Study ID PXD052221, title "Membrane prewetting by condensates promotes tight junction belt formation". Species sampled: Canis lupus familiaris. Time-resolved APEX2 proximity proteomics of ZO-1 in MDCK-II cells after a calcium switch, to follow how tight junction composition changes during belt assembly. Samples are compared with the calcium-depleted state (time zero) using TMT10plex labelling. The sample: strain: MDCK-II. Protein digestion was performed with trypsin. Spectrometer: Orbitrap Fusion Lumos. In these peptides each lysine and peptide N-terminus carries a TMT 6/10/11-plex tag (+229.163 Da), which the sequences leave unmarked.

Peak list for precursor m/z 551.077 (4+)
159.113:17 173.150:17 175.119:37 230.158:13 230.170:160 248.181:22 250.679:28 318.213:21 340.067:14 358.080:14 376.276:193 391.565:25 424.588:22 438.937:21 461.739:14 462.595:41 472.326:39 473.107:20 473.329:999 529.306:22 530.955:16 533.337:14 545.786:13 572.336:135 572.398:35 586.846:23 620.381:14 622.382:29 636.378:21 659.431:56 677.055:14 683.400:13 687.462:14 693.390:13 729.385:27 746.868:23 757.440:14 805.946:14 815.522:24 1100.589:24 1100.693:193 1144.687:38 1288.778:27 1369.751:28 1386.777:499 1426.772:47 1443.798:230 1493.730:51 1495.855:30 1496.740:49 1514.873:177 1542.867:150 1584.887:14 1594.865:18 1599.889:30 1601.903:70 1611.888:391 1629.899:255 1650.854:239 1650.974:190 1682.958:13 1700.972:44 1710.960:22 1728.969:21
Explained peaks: y1 = 376.276, y2 = 473.329, y3 = 572.398, y4 = 659.431, y6 = 815.522, b3 = 572.336, b6^2+ = 586.846, b6^3+ = 391.565, b7^2+ = 636.378, b7^3+ = 424.588, b8 = 1386.777, b9 = 1443.798, b10 = 1542.867, b11 = 1629.899, b12 = 1728.969, b8-NH3 = 1369.751, b9-NH3 = 1426.772, b11-H2O = 1611.888, b12-H2O = 1710.960, a10 = 1514.873, a11 = 1601.903, a12 = 1700.972, cleaved tag = 230.170
Sequences that fit:
  RADENKVDGVSVPK - 0.99
Theoretical neutral mass: 2200.2784 Da
Bond coverage: 9 of 13
Protein match: Eukaryotic translation initiation factor 4B (EIF4B, A0A8P0SCF6)
Location: 530-543
Taxon: Canis lupus
Neutral mass: 2200.279 Da
Order not shown by the fragments: R1-D3, E4-K6